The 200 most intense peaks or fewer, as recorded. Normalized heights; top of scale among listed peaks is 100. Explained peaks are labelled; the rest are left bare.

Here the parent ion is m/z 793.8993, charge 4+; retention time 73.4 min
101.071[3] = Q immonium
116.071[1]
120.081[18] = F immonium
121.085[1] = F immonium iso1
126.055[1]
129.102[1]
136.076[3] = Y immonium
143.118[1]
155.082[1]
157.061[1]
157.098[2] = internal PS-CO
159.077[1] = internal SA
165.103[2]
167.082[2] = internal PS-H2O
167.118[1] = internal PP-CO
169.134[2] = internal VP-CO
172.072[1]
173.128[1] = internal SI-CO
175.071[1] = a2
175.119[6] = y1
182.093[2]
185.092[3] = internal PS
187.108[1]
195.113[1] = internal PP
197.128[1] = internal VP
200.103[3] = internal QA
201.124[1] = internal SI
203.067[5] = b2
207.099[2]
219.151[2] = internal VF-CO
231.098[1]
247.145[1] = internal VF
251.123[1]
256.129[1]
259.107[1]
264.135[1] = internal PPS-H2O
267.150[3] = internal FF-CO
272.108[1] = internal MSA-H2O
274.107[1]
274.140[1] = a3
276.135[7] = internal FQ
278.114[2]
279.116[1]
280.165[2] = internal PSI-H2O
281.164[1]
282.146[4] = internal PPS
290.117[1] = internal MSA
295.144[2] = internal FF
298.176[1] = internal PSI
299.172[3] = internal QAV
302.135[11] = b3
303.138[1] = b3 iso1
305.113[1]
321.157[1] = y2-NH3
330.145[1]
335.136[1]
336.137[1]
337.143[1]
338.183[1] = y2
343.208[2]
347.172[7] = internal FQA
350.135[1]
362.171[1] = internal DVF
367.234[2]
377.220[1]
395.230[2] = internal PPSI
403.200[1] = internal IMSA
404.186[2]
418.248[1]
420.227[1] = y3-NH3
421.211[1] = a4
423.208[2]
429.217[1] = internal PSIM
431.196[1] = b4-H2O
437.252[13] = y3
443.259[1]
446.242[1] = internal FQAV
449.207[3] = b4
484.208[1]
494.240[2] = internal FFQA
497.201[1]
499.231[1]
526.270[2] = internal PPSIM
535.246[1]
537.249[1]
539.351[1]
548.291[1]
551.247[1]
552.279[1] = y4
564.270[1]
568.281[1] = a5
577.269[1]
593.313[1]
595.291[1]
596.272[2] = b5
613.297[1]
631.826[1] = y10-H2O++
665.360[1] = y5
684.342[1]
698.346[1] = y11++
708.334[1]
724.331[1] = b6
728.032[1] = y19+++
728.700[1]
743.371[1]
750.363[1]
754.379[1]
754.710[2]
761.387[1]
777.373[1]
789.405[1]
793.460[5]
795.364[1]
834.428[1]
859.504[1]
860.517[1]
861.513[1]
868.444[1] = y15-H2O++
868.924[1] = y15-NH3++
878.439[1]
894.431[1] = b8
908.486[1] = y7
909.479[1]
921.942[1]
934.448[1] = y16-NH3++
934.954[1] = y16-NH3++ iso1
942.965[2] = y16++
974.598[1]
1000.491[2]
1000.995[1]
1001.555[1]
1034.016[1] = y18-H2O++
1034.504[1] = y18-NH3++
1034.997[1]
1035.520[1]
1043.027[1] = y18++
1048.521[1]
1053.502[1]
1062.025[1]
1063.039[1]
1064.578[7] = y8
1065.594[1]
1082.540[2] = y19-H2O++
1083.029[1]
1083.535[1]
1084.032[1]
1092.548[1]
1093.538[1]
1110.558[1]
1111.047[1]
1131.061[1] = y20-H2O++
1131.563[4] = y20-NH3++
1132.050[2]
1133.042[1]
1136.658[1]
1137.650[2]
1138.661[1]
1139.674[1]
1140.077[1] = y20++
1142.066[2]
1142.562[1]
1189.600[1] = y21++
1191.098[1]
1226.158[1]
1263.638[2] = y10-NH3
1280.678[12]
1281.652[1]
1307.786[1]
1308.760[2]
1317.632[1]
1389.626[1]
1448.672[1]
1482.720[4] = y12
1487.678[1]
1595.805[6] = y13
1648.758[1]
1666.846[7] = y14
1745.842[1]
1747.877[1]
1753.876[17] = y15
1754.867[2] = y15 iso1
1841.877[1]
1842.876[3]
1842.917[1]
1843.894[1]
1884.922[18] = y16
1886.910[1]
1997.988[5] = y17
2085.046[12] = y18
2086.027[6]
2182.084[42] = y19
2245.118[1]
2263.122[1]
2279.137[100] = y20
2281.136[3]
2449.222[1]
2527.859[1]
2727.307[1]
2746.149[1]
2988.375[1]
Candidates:
1) SDVFFQAVPPSIMSALSDTDRDKLDVYR - very high
Precursor mass error: +4.2 ppm; Explained intensity: 77%; Backbone bonds with an ion: 23 of 27; Order not fixed by the main ion series: S1-D2, D18-D20, D22-K23

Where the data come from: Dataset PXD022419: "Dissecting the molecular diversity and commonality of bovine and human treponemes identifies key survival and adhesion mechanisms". The sample: material: cell pellet. The proteins were cleaved with trypsin. The instrument in this experiment was Q Exactive.